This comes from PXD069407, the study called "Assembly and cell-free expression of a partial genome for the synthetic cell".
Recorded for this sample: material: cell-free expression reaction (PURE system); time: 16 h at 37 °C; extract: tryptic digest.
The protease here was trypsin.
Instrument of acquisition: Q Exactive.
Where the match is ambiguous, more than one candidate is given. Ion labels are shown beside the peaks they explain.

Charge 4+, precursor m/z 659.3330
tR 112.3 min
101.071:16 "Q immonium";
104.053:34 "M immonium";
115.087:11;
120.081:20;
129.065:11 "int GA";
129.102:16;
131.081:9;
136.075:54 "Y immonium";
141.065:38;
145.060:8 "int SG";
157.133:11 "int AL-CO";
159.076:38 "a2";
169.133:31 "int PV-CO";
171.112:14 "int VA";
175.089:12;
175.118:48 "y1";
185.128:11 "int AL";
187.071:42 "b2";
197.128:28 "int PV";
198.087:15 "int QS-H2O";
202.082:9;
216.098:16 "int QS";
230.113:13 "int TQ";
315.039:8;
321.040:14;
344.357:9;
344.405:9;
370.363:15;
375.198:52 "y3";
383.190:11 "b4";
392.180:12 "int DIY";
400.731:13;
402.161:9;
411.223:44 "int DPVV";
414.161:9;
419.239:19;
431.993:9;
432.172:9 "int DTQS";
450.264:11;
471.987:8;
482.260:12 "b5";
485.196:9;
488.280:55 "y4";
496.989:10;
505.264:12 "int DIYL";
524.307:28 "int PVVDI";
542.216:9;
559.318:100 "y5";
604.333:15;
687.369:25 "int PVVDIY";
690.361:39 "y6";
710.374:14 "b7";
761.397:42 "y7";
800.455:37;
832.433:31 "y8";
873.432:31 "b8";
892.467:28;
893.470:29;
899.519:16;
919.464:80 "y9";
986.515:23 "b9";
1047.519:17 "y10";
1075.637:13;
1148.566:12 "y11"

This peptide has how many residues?
It has 26 residues.

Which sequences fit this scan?
1. ADPVVDIYLVASGADTQSAAMALAER - high, 99%

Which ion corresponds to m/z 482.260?
What appears at m/z 482.260 is b5, namely the first 5 residues (ADPVV), charge 1+.